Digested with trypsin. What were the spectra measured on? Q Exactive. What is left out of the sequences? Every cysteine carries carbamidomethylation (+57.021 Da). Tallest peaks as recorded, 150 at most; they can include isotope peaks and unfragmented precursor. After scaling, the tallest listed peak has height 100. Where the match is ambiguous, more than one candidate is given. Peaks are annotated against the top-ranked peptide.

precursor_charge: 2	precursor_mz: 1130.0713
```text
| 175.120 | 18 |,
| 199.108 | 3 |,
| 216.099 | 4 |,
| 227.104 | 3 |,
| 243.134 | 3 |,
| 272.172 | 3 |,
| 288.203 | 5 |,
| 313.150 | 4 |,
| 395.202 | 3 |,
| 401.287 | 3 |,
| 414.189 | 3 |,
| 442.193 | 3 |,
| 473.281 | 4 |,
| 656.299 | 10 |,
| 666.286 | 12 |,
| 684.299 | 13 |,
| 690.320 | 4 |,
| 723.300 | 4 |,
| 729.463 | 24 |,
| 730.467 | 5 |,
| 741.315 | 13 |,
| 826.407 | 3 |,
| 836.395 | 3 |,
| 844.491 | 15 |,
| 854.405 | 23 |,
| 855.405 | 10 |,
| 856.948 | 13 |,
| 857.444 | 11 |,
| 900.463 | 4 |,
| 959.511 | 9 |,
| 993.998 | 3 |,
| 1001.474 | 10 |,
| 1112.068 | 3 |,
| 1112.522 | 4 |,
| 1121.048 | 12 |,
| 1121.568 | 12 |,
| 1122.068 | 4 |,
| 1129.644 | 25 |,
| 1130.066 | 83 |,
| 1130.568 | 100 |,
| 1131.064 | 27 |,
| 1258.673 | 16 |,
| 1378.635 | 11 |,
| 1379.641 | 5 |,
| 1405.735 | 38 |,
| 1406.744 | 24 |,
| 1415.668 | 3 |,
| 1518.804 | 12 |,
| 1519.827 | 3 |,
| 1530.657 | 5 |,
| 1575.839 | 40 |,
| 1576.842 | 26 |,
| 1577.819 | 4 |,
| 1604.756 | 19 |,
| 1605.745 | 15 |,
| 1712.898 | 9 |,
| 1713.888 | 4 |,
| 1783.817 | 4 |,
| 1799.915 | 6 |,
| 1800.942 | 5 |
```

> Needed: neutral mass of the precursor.
Evaluating 2 × (m/z − 1.00728) gives 2258.128 Da.

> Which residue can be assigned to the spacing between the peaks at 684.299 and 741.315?
The residue matching the gap of 57.016 is glycine (G), residue mass 57.021.

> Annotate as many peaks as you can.
175.120 [y1], 288.203 [y2], 401.287 [y3], 729.463 [y7], 844.491 [y8], 959.511 [y9], 1258.673 [y12], 1405.735 [y13], 1518.804 [y14], 1575.839 [y15], 1712.898 [y16], 856.948 [y16 2+], 1799.915 [y17], 900.463 [y17 2+], 684.299 [b7], 741.315 [b8], 854.405 [b9], 1001.474 [b10], 1415.668 [b14], 1530.657 [b15], 313.150 [b4-H2O], 442.193 [b5-H2O], 666.286 [b7-H2O], 723.300 [b8-H2O], 836.395 [b9-H2O], 1112.522 [b11-H2O], 656.299 [a7], 826.407 [a9], 1121.048 [p-H2O 2+], 1121.568 [p-NH3 2+], 1130.066 [p 2+], 216.099 [int(SGA)], 395.202 [int(SHGI)], 730.467 [y7 iso1], 855.405 [b9 iso1], 857.444 [y16 2+ iso1], 1122.068 [p-NH3 2+ iso1], 1130.568 [p 2+ iso1], 1131.064 [p 2+ iso2], 1406.744 [y13 iso1], 1576.842 [y15 iso1], 1713.888 [y16 iso1]

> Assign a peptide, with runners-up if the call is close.
TGTAESHGIFEGIDDSGALILR, probability 0.99

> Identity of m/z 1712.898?
It is y16 at m/z 1712.898: the last 16 residues (HGIFEGIDDSGALILR), charge 1+.

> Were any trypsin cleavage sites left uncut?
None were missed.